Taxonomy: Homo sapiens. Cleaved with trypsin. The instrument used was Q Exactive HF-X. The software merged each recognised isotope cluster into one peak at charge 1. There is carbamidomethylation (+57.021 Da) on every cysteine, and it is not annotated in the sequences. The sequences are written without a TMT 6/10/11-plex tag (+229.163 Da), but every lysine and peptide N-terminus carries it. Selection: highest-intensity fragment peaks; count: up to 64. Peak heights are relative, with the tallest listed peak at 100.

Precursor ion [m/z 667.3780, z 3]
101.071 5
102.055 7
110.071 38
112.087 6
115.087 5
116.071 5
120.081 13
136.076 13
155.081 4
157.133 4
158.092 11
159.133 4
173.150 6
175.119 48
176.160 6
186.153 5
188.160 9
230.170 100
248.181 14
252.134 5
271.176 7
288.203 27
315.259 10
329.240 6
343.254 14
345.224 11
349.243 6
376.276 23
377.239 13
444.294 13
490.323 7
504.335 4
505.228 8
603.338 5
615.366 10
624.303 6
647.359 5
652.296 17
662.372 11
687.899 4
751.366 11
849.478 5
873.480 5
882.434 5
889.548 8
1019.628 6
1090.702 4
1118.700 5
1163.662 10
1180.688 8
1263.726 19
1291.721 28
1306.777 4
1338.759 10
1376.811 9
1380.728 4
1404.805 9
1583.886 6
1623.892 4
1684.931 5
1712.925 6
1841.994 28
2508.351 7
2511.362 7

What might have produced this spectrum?
1. FLGDKVTSYGGELR 99%

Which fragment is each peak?
102.055 (Imm-E); 112.087 (Imm-R-NH3); 120.081 (Imm-F); 136.076 (Imm-Y); 158.092 (y1-NH3); 175.119 (y1); 230.170 (tag ion); 271.176 (y2-NH3); 288.203 (y2); 349.243 (a1); 377.239 (b1); 490.323 (b2); 662.372 (b4); 882.434 (y8); 1019.628 (b5); 1090.702 (a6); 1118.700 (b6); 1306.777 (b8); 1338.759 (y10); 1583.886 (b11); 1623.892 (y13); 1684.931 (a12); 1712.925 (b12)